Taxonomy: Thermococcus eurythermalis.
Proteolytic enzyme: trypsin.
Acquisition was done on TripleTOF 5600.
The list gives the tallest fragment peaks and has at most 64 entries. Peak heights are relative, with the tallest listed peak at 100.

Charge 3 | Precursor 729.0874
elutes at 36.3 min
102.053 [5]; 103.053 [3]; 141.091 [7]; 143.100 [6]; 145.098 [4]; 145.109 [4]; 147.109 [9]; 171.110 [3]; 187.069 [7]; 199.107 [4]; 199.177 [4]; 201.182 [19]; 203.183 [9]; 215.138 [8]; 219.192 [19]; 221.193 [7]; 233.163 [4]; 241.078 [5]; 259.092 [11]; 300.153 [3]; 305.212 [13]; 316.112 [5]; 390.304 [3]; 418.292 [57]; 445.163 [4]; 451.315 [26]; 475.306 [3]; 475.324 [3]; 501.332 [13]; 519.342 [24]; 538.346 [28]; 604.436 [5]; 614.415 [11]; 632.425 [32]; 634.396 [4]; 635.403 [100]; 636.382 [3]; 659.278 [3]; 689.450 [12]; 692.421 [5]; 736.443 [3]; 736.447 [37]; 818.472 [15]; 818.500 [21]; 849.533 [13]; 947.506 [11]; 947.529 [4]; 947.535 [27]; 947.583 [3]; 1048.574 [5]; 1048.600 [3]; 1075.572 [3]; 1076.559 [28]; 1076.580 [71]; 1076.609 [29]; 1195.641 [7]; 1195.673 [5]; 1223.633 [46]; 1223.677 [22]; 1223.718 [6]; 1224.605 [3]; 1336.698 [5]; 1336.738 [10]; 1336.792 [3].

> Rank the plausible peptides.
[+304.2054]-ITIGEEEFLITPSK[+304.2054]
P(correct): 0.99
Alternatives: n/a

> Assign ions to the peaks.
635.403 [y3] | 1076.580 [b7] | 418.292 [b1] | 1223.633 [b8] | 736.447 [y4] | 632.425 [b3] | 538.346 [y2] | 947.535 [b6] | 451.315 [y1] | 519.342 [b2] | 818.500 [b5] | 305.212 [whole tag] | 849.533 [y5] | 501.332 [b2-18] | 689.450 [b4] | 259.092 [internal EE] | 614.415 [b3-18] | 1336.738 [b9] | 215.138 [internal TI] | 187.069 [internal GE] | 1195.641 [a8] | 1048.574 [a7] | 316.112 [internal GEE] | 102.053 [imm. E] | 604.436 [a3] | 199.107 [internal TP] | 300.153 [internal IGE] | 390.304 [a1] | 171.110 [internal IG]

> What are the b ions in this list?
b1, b2, b3, b4, b5, b6, b7, b8 and b9.

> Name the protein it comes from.
Hydrolase (TEU_03460, A0A097QSQ1), residues 127 to 140.